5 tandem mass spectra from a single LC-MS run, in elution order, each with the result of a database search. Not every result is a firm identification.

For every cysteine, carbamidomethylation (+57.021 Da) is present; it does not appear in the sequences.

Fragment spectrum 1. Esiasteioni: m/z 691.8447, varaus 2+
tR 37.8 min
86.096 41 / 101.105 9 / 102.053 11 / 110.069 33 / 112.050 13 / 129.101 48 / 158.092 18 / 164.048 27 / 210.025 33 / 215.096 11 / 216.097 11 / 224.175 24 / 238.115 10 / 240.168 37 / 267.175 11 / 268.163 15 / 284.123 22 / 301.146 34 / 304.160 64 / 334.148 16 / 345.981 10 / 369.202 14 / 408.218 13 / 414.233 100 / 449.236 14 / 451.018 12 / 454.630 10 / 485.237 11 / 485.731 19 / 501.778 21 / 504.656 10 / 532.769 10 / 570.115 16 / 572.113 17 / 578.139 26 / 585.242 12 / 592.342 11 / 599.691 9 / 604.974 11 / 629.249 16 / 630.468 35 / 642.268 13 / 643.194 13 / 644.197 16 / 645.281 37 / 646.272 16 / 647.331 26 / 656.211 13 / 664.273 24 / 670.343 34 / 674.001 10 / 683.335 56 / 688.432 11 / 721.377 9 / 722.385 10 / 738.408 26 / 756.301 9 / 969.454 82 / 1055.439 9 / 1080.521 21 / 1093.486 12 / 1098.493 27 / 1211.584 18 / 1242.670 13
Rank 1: K(+43.01)IEPQVPEDER - favoured, 70% / (+43.01)-KIEPQVPEDER - outside chance, 10%
The site of the modification is ambiguous.
Precursor neutral mass: 1381.675 Da
Ion assignments (top candidate):
86.096 41 [Imm-L/I] / 101.105 9 [?] / 102.053 11 [Imm-E] / 110.069 33 [?] / 112.050 13 [?] / 129.101 48 [?] / 158.092 18 [y1-NH3] / 164.048 27 [?] / 210.025 33 [?] / 215.096 11 [?] / 216.097 11 [?] / 224.175 24 [?] / 238.115 10 [?] / 240.168 37 [?] / 267.175 11 [?] / 268.163 15 [b2-NH3] / 284.123 22 [?] / 301.146 34 [?] / 304.160 64 [y2] / 334.148 16 [?] / 345.981 10 [?] / 369.202 14 [?] / 408.218 13 [?] / 414.233 100 [b3] / 449.236 14 [?] / 451.018 12 [?] / 454.630 10 [?] / 485.237 11 [y8^2] / 485.731 19 [?] / 501.778 21 [?] / 504.656 10 [?] / 532.769 10 [?] / 570.115 16 [?] / 572.113 17 [?] / 578.139 26 [?] / 585.242 12 [?] / 592.342 11 [?] / 599.691 9 [?] / 604.974 11 [?] / 629.249 16 [?] / 630.468 35 [?] / 642.268 13 [?] / 643.194 13 [?] / 644.197 16 [?] / 645.281 37 [y5] / 646.272 16 [?] / 647.331 26 [?] / 656.211 13 [?] / 664.273 24 [?] / 670.343 34 [?] / 674.001 10 [?] / 683.335 56 [prec-NH3^2] / 688.432 11 [?] / 721.377 9 [b6-NH3] / 722.385 10 [?] / 738.408 26 [b6] / 756.301 9 [?] / 969.454 82 [y8] / 1055.439 9 [?] / 1080.521 21 [?] / 1093.486 12 [?] / 1098.493 27 [y9] / 1211.584 18 [y10] / 1242.670 13 [?]

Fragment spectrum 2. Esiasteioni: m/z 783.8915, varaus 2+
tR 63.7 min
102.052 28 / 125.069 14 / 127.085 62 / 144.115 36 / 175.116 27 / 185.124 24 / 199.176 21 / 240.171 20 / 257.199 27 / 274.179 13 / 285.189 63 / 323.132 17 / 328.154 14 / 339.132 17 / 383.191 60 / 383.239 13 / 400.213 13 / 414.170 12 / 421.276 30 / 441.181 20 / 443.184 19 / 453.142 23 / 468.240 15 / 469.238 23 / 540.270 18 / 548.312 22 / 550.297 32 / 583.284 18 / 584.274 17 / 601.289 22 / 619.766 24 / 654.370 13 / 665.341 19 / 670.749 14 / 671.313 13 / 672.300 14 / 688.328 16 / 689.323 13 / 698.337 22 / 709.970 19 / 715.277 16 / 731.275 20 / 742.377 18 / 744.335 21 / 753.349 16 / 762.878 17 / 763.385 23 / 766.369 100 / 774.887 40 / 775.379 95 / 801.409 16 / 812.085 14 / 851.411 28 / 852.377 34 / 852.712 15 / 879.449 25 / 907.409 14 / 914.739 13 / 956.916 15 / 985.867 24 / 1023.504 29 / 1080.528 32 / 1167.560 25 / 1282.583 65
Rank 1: K(+43.01)LDSGGSLTDFEVR - probable, 90%
Precursor neutral mass: 1565.768 Da
Ion assignments:
102.052 28 [?] / 125.069 14 [?] / 127.085 62 [?] / 144.115 36 [a1] / 175.116 27 [y1] / 185.124 24 [?] / 199.176 21 [?] / 240.171 20 [?] / 257.199 27 [a2] / 274.179 13 [?] / 285.189 63 [b2] / 323.132 17 [?] / 328.154 14 [?] / 339.132 17 [?] / 383.191 60 [b3-NH3] / 383.239 13 [?] / 400.213 13 [b3] / 414.170 12 [?] / 421.276 30 [?] / 441.181 20 [?] / 443.184 19 [?] / 453.142 23 [?] / 468.240 15 [?] / 469.238 23 [b4-H2O] / 540.270 18 [?] / 548.312 22 [?] / 550.297 32 [y4] / 583.284 18 [b6-H2O] / 584.274 17 [b6-NH3] / 601.289 22 [b6] / 619.766 24 [?] / 654.370 13 [?] / 665.341 19 [?] / 670.749 14 [?] / 671.313 13 [?] / 672.300 14 [?] / 688.328 16 [b7] / 689.323 13 [y13-H2O^2] / 698.337 22 [y13^2] / 709.970 19 [?] / 715.277 16 [?] / 731.275 20 [?] / 742.377 18 [?] / 744.335 21 [?] / 753.349 16 [?] / 762.878 17 [?] / 763.385 23 [?] / 766.369 100 [y6] / 774.887 40 [prec-H2O^2] / 775.379 95 [prec-NH3^2] / 801.409 16 [b8] / 812.085 14 [?] / 851.411 28 [?] / 852.377 34 [?] / 852.712 15 [?] / 879.449 25 [y7] / 907.409 14 [?] / 914.739 13 [?] / 956.916 15 [?] / 985.867 24 [?] / 1023.504 29 [y9] / 1080.528 32 [y10] / 1167.560 25 [y11] / 1282.583 65 [y12]

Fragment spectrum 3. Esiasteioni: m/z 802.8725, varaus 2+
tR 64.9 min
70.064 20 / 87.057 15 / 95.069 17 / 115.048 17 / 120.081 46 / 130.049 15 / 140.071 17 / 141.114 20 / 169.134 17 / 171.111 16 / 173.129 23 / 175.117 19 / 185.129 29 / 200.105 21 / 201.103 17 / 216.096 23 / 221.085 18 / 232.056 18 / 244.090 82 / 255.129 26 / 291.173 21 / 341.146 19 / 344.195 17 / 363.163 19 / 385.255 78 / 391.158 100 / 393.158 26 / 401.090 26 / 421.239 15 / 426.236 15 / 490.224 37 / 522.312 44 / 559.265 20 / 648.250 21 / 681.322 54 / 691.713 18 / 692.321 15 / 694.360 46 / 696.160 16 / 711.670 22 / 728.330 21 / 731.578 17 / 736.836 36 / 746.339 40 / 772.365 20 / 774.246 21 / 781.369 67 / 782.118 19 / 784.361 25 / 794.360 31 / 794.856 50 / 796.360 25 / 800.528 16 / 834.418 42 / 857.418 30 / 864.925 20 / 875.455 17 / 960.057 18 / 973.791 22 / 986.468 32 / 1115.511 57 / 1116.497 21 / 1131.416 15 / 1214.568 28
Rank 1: (+43.01)-AEFVEEYGDHPIR - probable, 85%
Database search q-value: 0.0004 | Precursor neutral mass: 1603.730 Da
Ion assignments:
70.064 20 [Imm-P] / 87.057 15 [a1] / 95.069 17 [?] / 115.048 17 [b1] / 120.081 46 [Imm-F] / 130.049 15 [?] / 140.071 17 [?] / 141.114 20 [?] / 169.134 17 [?] / 171.111 16 [?] / 173.129 23 [?] / 175.117 19 [y1] / 185.129 29 [?] / 200.105 21 [?] / 201.103 17 [?] / 216.096 23 [a2] / 221.085 18 [?] / 232.056 18 [?] / 244.090 82 [b2] / 255.129 26 [?] / 291.173 21 [?] / 341.146 19 [?] / 344.195 17 [?] / 363.163 19 [a3] / 385.255 78 [y3] / 391.158 100 [b3] / 393.158 26 [?] / 401.090 26 [?] / 421.239 15 [?] / 426.236 15 [?] / 490.224 37 [b4] / 522.312 44 [y4] / 559.265 20 [?] / 648.250 21 [?] / 681.322 54 [y11^2] / 691.713 18 [?] / 692.321 15 [?] / 694.360 46 [y6] / 696.160 16 [?] / 711.670 22 [?] / 728.330 21 [?] / 731.578 17 [?] / 736.836 36 [y12-H2O^2] / 746.339 40 [?] / 772.365 20 [?] / 774.246 21 [?] / 781.369 67 [?] / 782.118 19 [?] / 784.361 25 [?] / 794.360 31 [prec-NH3^2] / 794.856 50 [prec-NH3^2+i] / 796.360 25 [?] / 800.528 16 [?] / 834.418 42 [?] / 857.418 30 [y7] / 864.925 20 [?] / 875.455 17 [?] / 960.057 18 [?] / 973.791 22 [?] / 986.468 32 [y8] / 1115.511 57 [y9] / 1116.497 21 [?] / 1131.416 15 [?] / 1214.568 28 [y10]

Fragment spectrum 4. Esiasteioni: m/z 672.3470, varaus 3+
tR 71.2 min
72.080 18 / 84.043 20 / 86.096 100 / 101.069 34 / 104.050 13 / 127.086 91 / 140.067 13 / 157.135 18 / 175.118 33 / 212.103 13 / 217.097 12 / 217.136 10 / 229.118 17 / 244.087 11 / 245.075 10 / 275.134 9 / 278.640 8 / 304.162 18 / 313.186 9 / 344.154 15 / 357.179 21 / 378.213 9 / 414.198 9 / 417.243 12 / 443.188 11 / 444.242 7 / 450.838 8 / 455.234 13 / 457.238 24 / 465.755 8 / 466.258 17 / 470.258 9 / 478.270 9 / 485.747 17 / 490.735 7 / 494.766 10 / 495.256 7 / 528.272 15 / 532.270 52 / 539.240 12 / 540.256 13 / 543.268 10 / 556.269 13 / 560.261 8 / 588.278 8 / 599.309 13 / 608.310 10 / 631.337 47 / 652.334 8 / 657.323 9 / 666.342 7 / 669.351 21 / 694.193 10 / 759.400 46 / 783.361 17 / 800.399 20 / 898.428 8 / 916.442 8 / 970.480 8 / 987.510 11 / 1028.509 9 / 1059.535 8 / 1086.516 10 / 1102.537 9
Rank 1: LAQNELMLDGK(+43.01)QVDLER - probable, 90%
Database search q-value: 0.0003 | Precursor neutral mass: 2014.019 Da
Ion assignments:
72.080 18 [Imm-V] / 84.043 20 [Imm-E-H2O] / 86.096 100 [Imm-L/I] / 101.069 34 [Imm-Q] / 104.050 13 [Imm-M] / 127.086 91 [?] / 140.067 13 [?] / 157.135 18 [a2] / 175.118 33 [y1] / 212.103 13 [?] / 217.097 12 [?] / 217.136 10 [?] / 229.118 17 [int(LD)] / 244.087 11 [?] / 245.075 10 [?] / 275.134 9 [?] / 278.640 8 [?] / 304.162 18 [y2] / 313.186 9 [b3] / 344.154 15 [int(DGK(+43.01))] / 357.179 21 [?] / 378.213 9 [?] / 414.198 9 [?] / 417.243 12 [y3] / 443.188 11 [int(AQNE)] / 444.242 7 [?] / 450.838 8 [?] / 455.234 13 [?] / 457.238 24 [y7-NH3^2] / 465.755 8 [y7^2] / 466.258 17 [?] / 470.258 9 [?] / 478.270 9 [?] / 485.747 17 [y8-NH3^2] / 490.735 7 [?] / 494.766 10 [?] / 495.256 7 [?] / 528.272 15 [a5] / 532.270 52 [y4] / 539.240 12 [b5-NH3] / 540.256 13 [?] / 543.268 10 [y9-NH3^2] / 556.269 13 [b5] / 560.261 8 [?] / 588.278 8 [?] / 599.309 13 [y10-H2O^2] / 608.310 10 [y10^2] / 631.337 47 [y5] / 652.334 8 [b6-NH3] / 657.323 9 [?] / 666.342 7 [prec-H2O^3] / 669.351 21 [b6] / 694.193 10 [?] / 759.400 46 [y6] / 783.361 17 [b7-NH3] / 800.399 20 [b7] / 898.428 8 [?] / 916.442 8 [?] / 970.480 8 [y8-NH3] / 987.510 11 [y8] / 1028.509 9 [b9] / 1059.535 8 [?] / 1086.516 10 [?] / 1102.537 9 [y9]

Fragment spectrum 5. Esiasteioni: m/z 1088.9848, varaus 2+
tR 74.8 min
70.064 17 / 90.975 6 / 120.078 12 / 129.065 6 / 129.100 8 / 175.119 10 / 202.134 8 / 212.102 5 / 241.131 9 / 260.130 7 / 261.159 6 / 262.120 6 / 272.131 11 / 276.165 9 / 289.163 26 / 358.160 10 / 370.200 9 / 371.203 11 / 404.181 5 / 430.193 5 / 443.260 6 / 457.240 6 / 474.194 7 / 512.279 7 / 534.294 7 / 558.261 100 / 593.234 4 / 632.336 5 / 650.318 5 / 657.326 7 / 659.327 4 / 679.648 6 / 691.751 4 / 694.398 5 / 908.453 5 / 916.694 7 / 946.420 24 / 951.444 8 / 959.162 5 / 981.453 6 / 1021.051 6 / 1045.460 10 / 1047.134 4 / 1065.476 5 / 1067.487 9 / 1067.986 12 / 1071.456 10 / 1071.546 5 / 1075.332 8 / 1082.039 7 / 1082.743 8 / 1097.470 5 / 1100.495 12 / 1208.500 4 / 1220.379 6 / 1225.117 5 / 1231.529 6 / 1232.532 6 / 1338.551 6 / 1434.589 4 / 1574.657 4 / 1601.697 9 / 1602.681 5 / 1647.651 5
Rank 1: (+43.01)-TAVKSYFEMMDSSVPGDNR - uncertain, 50% / TAVK(+43.01)SYFEMMDSSVPGDNR - outside chance, 10%
The site of the modification is ambiguous.
Precursor neutral mass: 2175.955 Da
Ion assignments (top candidate):
70.064 17 [Imm-P] / 90.975 6 [?] / 120.078 12 [?] / 129.065 6 [?] / 129.100 8 [?] / 175.119 10 [y1] / 202.134 8 [?] / 212.102 5 [?] / 241.131 9 [?] / 260.130 7 [?] / 261.159 6 [?] / 262.120 6 [?] / 272.131 11 [y2-NH3] / 276.165 9 [?] / 289.163 26 [y2] / 358.160 10 [?] / 370.200 9 [?] / 371.203 11 [?] / 404.181 5 [y3] / 430.193 5 [?] / 443.260 6 [b4] / 457.240 6 [?] / 474.194 7 [?] / 512.279 7 [b5-H2O] / 534.294 7 [?] / 558.261 100 [y5] / 593.234 4 [?] / 632.336 5 [?] / 650.318 5 [?] / 657.326 7 [y6] / 659.327 4 [?] / 679.648 6 [?] / 691.751 4 [?] / 694.398 5 [?] / 908.453 5 [?] / 916.694 7 [?] / 946.420 24 [y9] / 951.444 8 [b8-H2O] / 959.162 5 [?] / 981.453 6 [y17^2] / 1021.051 6 [?] / 1045.460 10 [?] / 1047.134 4 [?] / 1065.476 5 [?] / 1067.487 9 [?] / 1067.986 12 [?] / 1071.456 10 [?] / 1071.546 5 [?] / 1075.332 8 [?] / 1082.039 7 [?] / 1082.743 8 [?] / 1097.470 5 [?] / 1100.495 12 [b9] / 1208.500 4 [y11] / 1220.379 6 [?] / 1225.117 5 [?] / 1231.529 6 [b10] / 1232.532 6 [b10+i] / 1338.551 6 [?] / 1434.589 4 [?] / 1574.657 4 [?] / 1601.697 9 [b14-H2O] / 1602.681 5 [b14-NH3] / 1647.651 5 [y14]

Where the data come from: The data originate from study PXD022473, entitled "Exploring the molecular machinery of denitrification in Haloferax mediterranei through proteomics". Derived from Haloferax mediterranei ATCC 33500. Sample conditions: strain: R-4 (ATCC 33500); material: membrane fraction (detergent micelles); genotype: wild type; treatment: anaerobic with 50 mM nitrate (denitrifying); time: 6 days anaerobic incubation; medium: 20% salt water with 0.5% yeast extract; extract: Triton X-100 solubilised membrane proteins; method: reversed-phase peptide LC, positive ESI QTOF, Auto MS/MS. The protease here was trypsin. Fragmented by CID.